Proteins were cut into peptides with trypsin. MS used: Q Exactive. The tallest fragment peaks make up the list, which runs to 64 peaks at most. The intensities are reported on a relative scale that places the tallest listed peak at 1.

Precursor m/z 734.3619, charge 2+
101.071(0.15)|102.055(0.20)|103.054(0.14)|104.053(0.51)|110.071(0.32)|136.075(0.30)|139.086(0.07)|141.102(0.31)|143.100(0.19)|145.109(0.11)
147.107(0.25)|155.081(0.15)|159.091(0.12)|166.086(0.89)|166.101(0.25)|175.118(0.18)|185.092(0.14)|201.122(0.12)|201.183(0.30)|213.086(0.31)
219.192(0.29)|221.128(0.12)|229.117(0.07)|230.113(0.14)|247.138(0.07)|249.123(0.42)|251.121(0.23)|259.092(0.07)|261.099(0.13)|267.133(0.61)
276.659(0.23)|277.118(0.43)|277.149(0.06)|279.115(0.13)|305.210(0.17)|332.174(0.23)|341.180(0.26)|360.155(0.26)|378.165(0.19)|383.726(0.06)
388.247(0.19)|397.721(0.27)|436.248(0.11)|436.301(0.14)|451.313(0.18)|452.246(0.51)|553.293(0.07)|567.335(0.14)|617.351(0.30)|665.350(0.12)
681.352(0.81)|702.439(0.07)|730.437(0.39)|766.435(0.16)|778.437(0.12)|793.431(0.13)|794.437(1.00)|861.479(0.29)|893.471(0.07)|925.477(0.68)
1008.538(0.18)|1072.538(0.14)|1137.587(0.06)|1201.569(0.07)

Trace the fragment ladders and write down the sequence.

Neutral precursor mass: 1466.709 Da, from m/z 734.3619 at charge 2+.

With a proton (1.007) as the starting point, the b ladder from the N-terminus reads:
b1 452.246: +451.239 = M(+15.99) with the terminal +304.21
b2 553.293: +101.047 = T
b3 681.352: +128.059 = Q
b4 794.437: +113.085 = L/I
b5 925.477: +131.040 = M
b6 1072.538: +147.061 = F
Mass difference, last b ion to MH+ minus H2O: 377.17 = an unresolved gap

Together the steps give [+304.2054]-M[+15.9949]TQLMF<377.17>, with each open stretch written as its mass. I and L are not distinguished.

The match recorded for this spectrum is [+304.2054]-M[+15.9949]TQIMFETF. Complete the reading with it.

Gap 377.17 -> ETF (377.159)
Peptide mass: 1466.709 Da (calculated).

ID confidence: almost certain
Peak annotations:
mz,ion
101.071,Q immonium
102.055,E immonium
104.053,M immonium
166.086,y1
249.123,y2-H2O
267.133,y2
305.210,cleaved tag
378.165,y3-H2O
452.246,b1
553.293,b2
617.351,b3-CH4SO
681.352,b3
730.437,b4-CH4SO
766.435,a4
794.437,b4
861.479,b5-CH4SO
925.477,b5
1008.538,b6-CH4SO
1072.538,b6
1137.587,b7-CH4SO